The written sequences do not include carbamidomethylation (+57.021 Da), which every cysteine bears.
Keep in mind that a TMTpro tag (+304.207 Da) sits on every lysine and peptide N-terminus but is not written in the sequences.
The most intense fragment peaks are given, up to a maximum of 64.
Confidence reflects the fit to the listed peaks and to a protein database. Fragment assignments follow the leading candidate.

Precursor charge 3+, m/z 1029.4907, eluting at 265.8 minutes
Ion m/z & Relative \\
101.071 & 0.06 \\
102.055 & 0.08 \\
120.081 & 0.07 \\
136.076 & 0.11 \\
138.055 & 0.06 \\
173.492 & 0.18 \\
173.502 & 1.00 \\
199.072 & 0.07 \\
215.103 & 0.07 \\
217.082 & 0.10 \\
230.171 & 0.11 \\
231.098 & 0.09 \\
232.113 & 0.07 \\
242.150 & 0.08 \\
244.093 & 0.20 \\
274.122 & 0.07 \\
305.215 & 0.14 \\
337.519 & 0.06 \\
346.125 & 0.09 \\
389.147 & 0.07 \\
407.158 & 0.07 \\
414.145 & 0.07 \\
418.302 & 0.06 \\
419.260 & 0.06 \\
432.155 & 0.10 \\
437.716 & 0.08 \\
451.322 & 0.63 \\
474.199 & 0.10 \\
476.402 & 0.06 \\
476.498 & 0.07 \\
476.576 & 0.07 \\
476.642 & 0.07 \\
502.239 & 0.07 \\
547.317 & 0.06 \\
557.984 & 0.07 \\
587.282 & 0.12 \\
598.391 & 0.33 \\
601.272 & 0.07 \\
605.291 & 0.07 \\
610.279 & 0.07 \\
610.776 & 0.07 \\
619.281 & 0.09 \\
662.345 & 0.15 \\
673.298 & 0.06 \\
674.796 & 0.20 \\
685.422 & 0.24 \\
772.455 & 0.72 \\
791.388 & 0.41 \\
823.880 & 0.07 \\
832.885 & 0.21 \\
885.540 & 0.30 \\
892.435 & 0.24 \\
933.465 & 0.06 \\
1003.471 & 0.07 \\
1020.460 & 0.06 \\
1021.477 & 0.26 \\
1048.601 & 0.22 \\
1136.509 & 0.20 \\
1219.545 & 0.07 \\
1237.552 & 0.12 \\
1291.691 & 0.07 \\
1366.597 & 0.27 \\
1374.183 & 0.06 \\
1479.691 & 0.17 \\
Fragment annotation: 451.322 (y1 +K), 598.391 (y2 +F), 685.422 (y3 +S), 772.455 (y4 +S), 885.540 (y5 +L), 1048.601 (y6 +Y), 1291.691 (y8 +NE), 419.260 (b1 +N), 547.317 (b2 +Q), 662.345 (b3 +D), 791.388 (b4 +E), 892.435 (b5 +T), 1021.477 (b6 +E), 1136.509 (b7 +D), 1237.552 (b8 +T), 1366.597 (b9 +E), 1479.691 (b10 +L), 1003.471 (b6-H2O), 1219.545 (b8-H2O), 199.072 (int DT-H2O), 217.082 (int DT), 231.098 (int ET), 242.150 (int LQ), 244.093 (int QD), 346.125 (int DET), 389.147 (int NEY-H2O), 407.158 (int NEY), 432.155 (int GMNE), 101.071 (immonium Q), 102.055 (immonium E), 120.081 (immonium F), 136.076 (immonium Y), 305.215 (intact tag)
Interpretation: NQDETEDTELQGMNEYLSSFK
Probability correct: 90%
Runners-up: none close
Chemical formula: C119[13C]14H206N28[15N]4O49S
Error: -5.8 ppm
Protein's organism: Mus musculus
Precursor neutral mass: 3085.450 Da
Order not shown by the fragments: Q11-M13, N14-E15

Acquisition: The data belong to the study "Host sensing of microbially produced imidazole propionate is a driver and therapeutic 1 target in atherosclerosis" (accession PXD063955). In terms of species, the sample is from Mus musculus. The study tests whether the microbial metabolite imidazole propionate (ImP) drives atherosclerosis through the imidazoline-1 receptor in myeloid cells. Mouse bone marrow-derived macrophages and embryonic fibroblasts were treated in vitro with or without ImP (10 µM), with or without the receptor antagonist AGN192403, for 3 h, then analysed by proteomics and phosphoproteomics. Protease for the digest: trypsin. Spectra from Orbitrap Fusion, fragmentation method HCD.